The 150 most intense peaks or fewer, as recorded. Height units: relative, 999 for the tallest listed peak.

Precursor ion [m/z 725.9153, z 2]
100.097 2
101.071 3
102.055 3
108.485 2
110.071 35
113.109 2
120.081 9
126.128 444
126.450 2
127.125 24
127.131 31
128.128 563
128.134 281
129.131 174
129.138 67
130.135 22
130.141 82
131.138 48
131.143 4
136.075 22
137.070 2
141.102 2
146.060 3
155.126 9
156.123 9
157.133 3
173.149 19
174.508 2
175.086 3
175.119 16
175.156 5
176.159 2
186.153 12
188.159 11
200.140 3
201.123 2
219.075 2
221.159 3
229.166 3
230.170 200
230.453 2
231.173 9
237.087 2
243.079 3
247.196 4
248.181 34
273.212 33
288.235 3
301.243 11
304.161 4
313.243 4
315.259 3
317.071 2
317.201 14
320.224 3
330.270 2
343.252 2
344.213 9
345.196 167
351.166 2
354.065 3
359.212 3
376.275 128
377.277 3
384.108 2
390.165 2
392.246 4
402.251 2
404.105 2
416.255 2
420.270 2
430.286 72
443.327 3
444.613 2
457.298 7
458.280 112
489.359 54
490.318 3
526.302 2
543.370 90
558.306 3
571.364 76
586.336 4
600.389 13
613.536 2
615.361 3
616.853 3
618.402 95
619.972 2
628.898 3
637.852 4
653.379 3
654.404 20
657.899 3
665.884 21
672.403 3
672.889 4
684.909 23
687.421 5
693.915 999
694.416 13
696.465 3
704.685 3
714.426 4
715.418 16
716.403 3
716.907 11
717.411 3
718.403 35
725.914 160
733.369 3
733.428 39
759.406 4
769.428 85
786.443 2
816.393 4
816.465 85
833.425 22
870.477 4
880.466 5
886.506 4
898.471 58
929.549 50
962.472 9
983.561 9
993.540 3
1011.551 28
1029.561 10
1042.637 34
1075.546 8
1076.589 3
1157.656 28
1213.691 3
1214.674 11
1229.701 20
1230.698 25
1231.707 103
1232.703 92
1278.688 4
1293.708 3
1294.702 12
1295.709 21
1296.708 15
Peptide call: (tmt)-DIIM(ox)N(deam)EIK(tmt) [confident, 99%]
Mods: a TMT 6/10/11-plex tag on the N-terminus, oxidation on M4, deamidation on N5 and a TMT 6/10/11-plex tag on K8 | Precursor error: +0.4 ppm | Matched intensity: 84% | Bonds covered: 7 of 7 | Source protein: Uncharacterized protein (PF3D7_1014900, Q8IJP6) | Residues: 938-945 | Species: Plasmodium falciparum | Precursor neutral mass: 1449.816 Da | Order not fixed by the main ion series: none
Fragment assignments: y1 = 376.28, y2 = 489.36, y3 = 618.40, y4 = 733.43, y5 = 880.47, y6 = 993.54, b1 = 345.20, b2 = 458.28, b3 = 571.36, b4 = 718.40, b5 = 833.43, b6 = 962.47, b7 = 1075.55, y3-H2O = 600.39, y4-H2O = 715.42, y4-NH3 = 716.40, y5-CH4SO = 816.47, y6-CH4SO = 929.55, y7-CH4SO = 1042.64, b4-CH4SO = 654.40, b5-CH4SO = 769.43, b5-NH3 = 816.39, b6-CH4SO = 898.47, b7-CH4SO = 1011.55, a1 = 317.20, a2 = 430.29, a3 = 543.37, parent-CH4SO++ = 693.92, parent-H2O++ = 716.91, parent++ = 725.91, immonium E = 102.06, cleaved tag = 230.17, reporter ion = 126.13, reporter ion = 127.13, reporter ion = 127.13, reporter ion = 128.13, reporter ion = 128.13, reporter ion = 129.13, reporter ion = 129.14, reporter ion = 130.14, reporter ion = 130.14, reporter ion = 131.14, reporter ion = 131.14, cleaved tag isotope = 231.17, y1 isotope = 377.28, parent-CH4SO++ isotope = 694.42, parent-H2O++ isotope = 717.41

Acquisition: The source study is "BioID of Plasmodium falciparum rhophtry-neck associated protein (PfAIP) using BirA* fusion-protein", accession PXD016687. Species of origin: Plasmodium falciparum. Recorded for this sample: material: schizont-infected erythrocytes; genotype: PfAIP-2xFKBP-GFP with mCherry-FRB-BirA* ligase; extract: streptavidin enrichment of biotinylated proteins; method: TMT labelling, nanoLC-MS/MS Q Exactive Plus, positive DDA; mixed samples: rapalog-treated and untreated. Protease for the digest: trypsin.